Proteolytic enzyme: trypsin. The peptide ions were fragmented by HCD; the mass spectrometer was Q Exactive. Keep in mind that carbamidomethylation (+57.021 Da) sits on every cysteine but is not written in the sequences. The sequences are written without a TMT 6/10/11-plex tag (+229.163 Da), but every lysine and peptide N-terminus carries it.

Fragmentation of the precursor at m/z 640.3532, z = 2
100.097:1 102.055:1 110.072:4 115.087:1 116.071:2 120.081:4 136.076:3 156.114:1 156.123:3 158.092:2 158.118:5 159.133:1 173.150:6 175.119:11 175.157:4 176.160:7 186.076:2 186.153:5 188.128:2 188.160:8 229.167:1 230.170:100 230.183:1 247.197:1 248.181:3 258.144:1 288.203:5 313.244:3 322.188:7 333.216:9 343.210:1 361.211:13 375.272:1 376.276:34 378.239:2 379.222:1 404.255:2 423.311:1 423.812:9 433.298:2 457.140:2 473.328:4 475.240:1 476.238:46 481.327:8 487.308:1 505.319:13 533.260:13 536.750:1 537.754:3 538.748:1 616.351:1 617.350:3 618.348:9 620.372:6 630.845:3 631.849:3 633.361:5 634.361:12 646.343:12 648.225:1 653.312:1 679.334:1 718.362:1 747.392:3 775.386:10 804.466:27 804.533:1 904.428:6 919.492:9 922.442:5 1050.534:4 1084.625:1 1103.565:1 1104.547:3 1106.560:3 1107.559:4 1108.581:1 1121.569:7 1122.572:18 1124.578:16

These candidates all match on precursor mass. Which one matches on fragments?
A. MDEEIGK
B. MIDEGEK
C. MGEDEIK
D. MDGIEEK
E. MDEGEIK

Best fit: D
The number of matched b and y ions is 7 for A, 7 for B, 4 for C, 11 for D and 6 for E.

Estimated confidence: confident, 99%
Assignments:
ion	m/z
y1+	376.28
y2+	505.32
y3+	634.36
y5+	804.47
y6+	919.49
b1+	361.21
b2+	476.24
b3+	533.26
b4+	646.34
b5+	775.39
b6+	904.43
y2-H2O+	487.31
y3-H2O+	616.35
a1+	333.22
a4+	618.35
a5+	747.39
Imm-E	102.06
tag ion	230.17